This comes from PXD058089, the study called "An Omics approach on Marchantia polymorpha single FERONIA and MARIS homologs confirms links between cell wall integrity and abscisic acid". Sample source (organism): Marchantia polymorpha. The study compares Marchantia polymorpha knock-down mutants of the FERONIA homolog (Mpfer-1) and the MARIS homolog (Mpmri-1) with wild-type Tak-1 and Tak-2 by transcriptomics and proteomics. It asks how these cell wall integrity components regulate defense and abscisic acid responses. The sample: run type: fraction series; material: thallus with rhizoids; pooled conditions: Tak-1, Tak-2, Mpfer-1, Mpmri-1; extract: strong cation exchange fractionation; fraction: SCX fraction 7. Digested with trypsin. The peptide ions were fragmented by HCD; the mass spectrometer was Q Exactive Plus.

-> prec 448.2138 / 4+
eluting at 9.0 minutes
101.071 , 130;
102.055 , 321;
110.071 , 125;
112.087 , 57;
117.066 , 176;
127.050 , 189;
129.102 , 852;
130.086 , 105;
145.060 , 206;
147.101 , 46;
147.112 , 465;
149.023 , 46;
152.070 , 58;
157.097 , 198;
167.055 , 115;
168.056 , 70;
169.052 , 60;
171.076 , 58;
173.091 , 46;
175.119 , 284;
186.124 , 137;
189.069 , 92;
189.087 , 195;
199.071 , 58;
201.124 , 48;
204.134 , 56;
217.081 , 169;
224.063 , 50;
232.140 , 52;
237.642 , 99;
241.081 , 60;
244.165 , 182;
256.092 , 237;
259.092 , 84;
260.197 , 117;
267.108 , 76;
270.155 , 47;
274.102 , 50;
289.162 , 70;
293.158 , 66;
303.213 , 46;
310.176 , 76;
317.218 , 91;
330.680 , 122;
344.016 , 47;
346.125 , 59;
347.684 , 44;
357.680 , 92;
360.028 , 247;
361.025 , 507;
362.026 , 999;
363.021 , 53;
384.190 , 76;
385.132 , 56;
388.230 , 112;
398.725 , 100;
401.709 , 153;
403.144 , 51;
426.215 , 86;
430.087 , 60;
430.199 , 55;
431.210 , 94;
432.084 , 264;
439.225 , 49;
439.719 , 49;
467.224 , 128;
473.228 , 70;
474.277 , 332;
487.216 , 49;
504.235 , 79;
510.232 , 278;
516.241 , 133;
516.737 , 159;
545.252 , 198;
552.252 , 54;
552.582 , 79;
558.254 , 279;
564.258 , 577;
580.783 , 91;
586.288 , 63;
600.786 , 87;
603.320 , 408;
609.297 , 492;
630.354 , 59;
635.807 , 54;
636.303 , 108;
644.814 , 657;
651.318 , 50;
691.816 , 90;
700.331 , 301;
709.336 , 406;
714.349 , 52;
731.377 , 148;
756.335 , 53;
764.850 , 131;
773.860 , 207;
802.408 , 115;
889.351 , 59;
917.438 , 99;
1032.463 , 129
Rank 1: VGSEEAGKDDAQEGNKR
Confidence: confident, 99%
PTMs: none
Molecular formula: C70H116N24O31
Theoretical neutral mass: 1788.8238 Da
Intensity explained: 58%
Cleavages seen: 15 of 16
Precursor neutral mass: 1788.826 Da
Fragment matches:
m/z 101.071: imm(Q)
m/z 102.055: imm(E)
m/z 112.087: imm(R-NH3)
m/z 117.066: internal-GS-CO
m/z 127.050: internal-GS-H2O
m/z 129.102: a(2)
m/z 145.060: internal-GS
m/z 157.097: b(2)
m/z 175.119: y(1)
m/z 186.124: internal-GK
m/z 189.087: internal-SE-CO
m/z 199.071: internal-SE-H2O
m/z 217.081: internal-SE
m/z 237.642: y(4)^2
m/z 241.081: internal-EE-H2O
m/z 256.092: internal-GSE-H2O
m/z 259.092: internal-EE
m/z 274.102: internal-GSE
m/z 293.158: y(5)-H2O^2
m/z 303.213: y(2)
m/z 346.125: internal-SEE
m/z 357.680: y(6)-NH3^2
m/z 401.709: y(7)^2
m/z 403.144: internal-GSEE
m/z 473.228: y(13)^3
m/z 474.277: y(4)
m/z 516.241: y(14)^3
m/z 516.737: y(9)^2
m/z 545.252: y(15)^3
m/z 564.258: y(16)^3
m/z 580.783: y(10)^2
m/z 586.288: y(5)-NH3
m/z 600.786: y(11)-NH3^2
m/z 603.320: y(5)
m/z 609.297: y(11)^2
m/z 635.807: y(12)-H2O^2
m/z 636.303: y(12)-NH3^2
m/z 644.814: y(12)^2
m/z 700.331: y(13)-H2O^2
m/z 709.336: y(13)^2
m/z 714.349: y(6)-NH3
m/z 731.377: y(6)
m/z 764.850: y(14)-H2O^2
m/z 773.860: y(14)^2
m/z 802.408: y(7)
m/z 917.438: y(8)
m/z 1032.463: y(9)